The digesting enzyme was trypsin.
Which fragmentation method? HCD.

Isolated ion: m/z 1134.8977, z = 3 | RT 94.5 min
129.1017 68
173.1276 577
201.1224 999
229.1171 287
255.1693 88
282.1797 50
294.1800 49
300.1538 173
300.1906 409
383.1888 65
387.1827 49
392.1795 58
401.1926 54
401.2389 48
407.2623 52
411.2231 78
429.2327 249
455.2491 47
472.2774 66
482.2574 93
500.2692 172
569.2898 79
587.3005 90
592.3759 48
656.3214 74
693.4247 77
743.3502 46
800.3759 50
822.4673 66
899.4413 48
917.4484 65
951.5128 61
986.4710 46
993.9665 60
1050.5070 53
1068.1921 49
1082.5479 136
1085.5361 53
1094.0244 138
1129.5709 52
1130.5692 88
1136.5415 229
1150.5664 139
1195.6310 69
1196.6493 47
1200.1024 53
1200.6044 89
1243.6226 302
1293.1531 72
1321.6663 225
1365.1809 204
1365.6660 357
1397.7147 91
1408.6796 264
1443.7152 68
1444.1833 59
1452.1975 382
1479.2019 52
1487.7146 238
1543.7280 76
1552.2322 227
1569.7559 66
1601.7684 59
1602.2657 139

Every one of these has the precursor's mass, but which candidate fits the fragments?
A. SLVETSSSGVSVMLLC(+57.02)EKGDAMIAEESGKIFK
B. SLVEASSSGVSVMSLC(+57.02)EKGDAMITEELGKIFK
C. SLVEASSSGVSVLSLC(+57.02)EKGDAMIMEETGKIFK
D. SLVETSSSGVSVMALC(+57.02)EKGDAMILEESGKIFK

Best fit: C

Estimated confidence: 0.99
Fragment assignments: 129.1017 = y(1)-H2O, 173.1276 = a(2), 201.1224 = b(2), 229.1171 = int VE, 282.1797 = b(3)-H2O, 294.1800 = y(2), 300.1538 = int VEA, 300.1906 = b(3), 387.1827 = int VEAS, 401.2389 = a(4), 407.2623 = y(3), 411.2231 = b(4)-H2O, 429.2327 = b(4), 472.2774 = a(5), 482.2574 = b(5)-H2O, 500.2692 = b(5), 569.2898 = b(6)-H2O, 587.3005 = b(6), 592.3759 = y(5), 656.3214 = b(7)-H2O, 693.4247 = y(6), 743.3502 = b(8)-H2O, 800.3759 = b(9)-H2O, 822.4673 = y(7), 899.4413 = b(10)-H2O, 917.4484 = b(10), 951.5128 = y(8), 986.4710 = b(11)-H2O, 993.9665 = y(17)++, 1050.5070 = y(18)++, 1068.1921 = y(30)+++, 1082.5479 = y(9), 1085.5361 = b(12)-H2O, 1094.0244 = y(19)++, 1150.5664 = y(20)++, 1195.6310 = y(10), 1200.1024 = y(21)++, 1200.6044 = y(21)++ isotope, 1243.6226 = y(22)++, 1293.1531 = y(23)++, 1321.6663 = y(24)++, 1365.1809 = y(25)++, 1397.7147 = y(12), 1408.6796 = y(26)++, 1452.1975 = y(27)++, 1479.2019 = y(28)-NH3++, 1487.7146 = y(28)++, 1543.7280 = y(29)-NH3++, 1552.2322 = y(29)++, 1569.7559 = y(14), 1601.7684 = y(30)++, 1602.2657 = y(30)++ isotope